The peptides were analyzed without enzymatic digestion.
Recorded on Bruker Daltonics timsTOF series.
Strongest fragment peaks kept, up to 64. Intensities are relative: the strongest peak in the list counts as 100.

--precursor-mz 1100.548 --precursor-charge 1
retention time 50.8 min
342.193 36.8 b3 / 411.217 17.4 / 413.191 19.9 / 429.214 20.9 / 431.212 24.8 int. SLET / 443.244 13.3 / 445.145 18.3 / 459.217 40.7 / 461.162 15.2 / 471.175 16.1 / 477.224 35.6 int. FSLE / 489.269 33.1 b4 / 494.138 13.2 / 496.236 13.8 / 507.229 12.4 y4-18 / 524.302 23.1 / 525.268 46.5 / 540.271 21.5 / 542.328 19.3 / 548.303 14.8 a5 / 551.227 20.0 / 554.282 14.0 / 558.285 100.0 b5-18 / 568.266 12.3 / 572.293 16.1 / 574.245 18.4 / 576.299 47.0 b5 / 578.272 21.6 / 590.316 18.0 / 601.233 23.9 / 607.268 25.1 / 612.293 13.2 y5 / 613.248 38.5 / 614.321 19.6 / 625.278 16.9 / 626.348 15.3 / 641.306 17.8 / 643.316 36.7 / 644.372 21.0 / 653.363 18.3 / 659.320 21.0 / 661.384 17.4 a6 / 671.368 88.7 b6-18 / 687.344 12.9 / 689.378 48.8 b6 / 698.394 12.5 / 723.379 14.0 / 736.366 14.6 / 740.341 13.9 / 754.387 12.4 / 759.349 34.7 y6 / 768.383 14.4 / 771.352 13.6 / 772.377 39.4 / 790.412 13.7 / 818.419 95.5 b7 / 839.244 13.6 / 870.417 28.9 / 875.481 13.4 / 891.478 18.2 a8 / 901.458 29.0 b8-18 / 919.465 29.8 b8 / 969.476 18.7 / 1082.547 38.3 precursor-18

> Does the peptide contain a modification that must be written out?
Negative.

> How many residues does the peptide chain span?
Number of residues: 9.

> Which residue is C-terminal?
Y (tyrosine).

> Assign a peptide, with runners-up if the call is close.
EVIFSLETY [firm]

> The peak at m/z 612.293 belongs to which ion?
Ion: y5. m/z: 612.293. Corresponds to the last 5 residues (SLETY), charge 1+.

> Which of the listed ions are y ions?
y5 and y6.